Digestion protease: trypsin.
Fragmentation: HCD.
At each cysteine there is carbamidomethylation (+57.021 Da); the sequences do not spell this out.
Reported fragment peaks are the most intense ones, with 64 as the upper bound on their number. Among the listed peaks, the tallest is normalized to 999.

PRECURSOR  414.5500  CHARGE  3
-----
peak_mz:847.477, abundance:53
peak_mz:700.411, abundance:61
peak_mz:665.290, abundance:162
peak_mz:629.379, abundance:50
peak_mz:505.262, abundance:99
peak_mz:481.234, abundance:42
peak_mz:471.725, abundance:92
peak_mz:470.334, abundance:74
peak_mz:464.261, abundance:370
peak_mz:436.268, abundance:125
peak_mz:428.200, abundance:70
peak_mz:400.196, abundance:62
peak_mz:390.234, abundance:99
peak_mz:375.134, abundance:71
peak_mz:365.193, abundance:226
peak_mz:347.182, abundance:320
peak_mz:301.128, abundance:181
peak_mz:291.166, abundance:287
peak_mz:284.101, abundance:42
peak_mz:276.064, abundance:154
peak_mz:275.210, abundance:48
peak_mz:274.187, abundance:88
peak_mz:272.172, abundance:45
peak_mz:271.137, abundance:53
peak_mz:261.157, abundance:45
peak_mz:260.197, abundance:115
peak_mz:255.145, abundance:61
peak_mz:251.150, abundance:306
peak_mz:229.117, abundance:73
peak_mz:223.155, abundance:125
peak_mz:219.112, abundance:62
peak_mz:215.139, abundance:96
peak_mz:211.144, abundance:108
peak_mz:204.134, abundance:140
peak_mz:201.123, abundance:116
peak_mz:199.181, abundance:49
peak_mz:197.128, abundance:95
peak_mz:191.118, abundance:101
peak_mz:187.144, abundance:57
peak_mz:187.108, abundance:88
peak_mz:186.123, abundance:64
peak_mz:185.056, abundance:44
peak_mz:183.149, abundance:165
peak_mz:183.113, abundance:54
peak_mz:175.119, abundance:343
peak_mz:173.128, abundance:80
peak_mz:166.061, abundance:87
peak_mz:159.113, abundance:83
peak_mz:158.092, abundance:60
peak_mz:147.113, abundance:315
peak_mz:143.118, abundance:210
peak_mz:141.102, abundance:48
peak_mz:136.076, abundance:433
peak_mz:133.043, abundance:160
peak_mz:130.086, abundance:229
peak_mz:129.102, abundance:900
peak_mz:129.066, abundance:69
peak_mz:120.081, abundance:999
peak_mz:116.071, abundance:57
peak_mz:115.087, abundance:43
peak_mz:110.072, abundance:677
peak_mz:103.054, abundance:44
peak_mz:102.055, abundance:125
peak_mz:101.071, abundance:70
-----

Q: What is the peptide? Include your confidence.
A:
1. HLNVLCDVSGK, probability 99%

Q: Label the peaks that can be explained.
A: H immonium 110.07, y1-H2O 129.10, y1-NH3 130.09, C(cam) immonium 133.04, y1 147.11, y2-H2O 186.12, y2-NH3 187.11, y2 204.13, a2 223.16, b2 251.15, y3 291.17, b3-H2O 347.18, b3 365.19, int(CDV) 375.13, y4 390.23, a4 436.27, b4 464.26, y5 505.26, y6 665.29